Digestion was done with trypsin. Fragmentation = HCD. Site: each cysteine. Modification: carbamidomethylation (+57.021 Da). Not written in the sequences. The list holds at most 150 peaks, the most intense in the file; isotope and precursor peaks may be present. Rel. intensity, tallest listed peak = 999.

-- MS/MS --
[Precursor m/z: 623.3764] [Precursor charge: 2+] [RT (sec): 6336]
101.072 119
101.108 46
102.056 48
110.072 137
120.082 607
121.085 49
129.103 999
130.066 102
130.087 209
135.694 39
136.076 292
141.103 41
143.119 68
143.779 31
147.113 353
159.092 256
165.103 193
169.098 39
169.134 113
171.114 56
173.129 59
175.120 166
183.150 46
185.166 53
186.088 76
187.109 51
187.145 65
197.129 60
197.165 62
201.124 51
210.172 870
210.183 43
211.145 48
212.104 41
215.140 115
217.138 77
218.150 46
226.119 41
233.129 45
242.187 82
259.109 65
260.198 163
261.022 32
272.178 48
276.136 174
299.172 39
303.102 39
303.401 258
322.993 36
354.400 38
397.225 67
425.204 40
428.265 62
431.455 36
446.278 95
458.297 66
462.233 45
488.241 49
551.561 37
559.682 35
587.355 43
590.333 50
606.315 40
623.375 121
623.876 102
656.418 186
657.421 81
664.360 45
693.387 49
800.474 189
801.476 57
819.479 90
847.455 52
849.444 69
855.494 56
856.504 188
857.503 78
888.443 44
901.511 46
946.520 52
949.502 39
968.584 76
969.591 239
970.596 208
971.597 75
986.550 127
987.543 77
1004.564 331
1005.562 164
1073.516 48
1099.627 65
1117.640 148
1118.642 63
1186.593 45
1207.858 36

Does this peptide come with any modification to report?
No, nothing to report.

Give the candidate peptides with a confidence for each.
KIGQYPLWLK - high

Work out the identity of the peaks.
ion	m/z
y1-H2O+	129.10
y1+	147.11
y8+	1004.56
Imm-Y	136.08
Imm-W	159.09
y1-NH3+	130.09
b7+	800.47
y5+	656.42
y8+ iso1	1005.56
y2+	260.20
y9+	1117.64
b8+	986.55
p++	623.38
Imm-Q	101.07
p++ iso1	623.88
y3+	446.28
y6+	819.48
b2+	242.19
y5+ iso1	657.42
int(PLW)	397.23
b9+	1099.63
y9+ iso1	1118.64
y3-H2O+	428.27
b7+ iso1	801.48
b5+	590.33
a1+	101.11
int(IGQ)	299.17

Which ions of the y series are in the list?
y1, y2, y3, y5, y6, y8 and y9.